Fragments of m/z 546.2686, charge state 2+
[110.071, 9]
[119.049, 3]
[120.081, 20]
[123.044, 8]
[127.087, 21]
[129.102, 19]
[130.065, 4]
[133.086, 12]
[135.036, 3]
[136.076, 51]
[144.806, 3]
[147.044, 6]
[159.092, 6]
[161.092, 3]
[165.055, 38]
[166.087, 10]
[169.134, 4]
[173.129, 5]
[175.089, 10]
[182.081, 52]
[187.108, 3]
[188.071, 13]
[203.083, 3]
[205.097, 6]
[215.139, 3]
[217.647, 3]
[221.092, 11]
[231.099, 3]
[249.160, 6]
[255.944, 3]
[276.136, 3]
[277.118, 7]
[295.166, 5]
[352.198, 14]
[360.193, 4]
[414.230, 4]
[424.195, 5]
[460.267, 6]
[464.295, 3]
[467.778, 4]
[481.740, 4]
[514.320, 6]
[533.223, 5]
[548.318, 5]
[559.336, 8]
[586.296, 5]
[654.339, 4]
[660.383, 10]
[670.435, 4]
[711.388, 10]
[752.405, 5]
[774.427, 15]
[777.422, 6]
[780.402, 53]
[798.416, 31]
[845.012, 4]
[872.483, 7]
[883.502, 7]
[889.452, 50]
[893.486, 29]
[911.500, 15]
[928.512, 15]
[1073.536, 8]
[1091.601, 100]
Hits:
1. AMDNTVRVW | 0.90
Molecular formula: C47H74N14O14S | Monoisotopic mass: 1090.5230 Da | Precursor error: -0.3 ppm | Backbone bonds with an ion: 6 of 8 | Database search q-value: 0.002 | From protein: U5 small nuclear ribonucleoprotein 40 kDa protein (SNRNP40, Q96DI7) | Species: Homo sapiens | Measured neutral mass: 1090.523 Da | Residues the ladder does not order: A1-M2, R7-V8
Fragment matches: immonium W (159.092); a2 (175.089); b2 (203.083); y1 (205.097); y3 (460.267); y4 (559.336); y5 (660.383); y6 (774.427); y7 (889.452)

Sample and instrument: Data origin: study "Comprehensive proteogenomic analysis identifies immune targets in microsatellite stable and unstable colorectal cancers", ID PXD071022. Derived from Homo sapiens. Recorded for this sample: material: primary tumor tissue (colon); clinical group: colorectal adenocarcinoma; extract: HLA class I peptides (W6/32 immunoprecipitation). Note that the peptides were measured with no protease digestion. Instrument for these spectra: Orbitrap Ascend.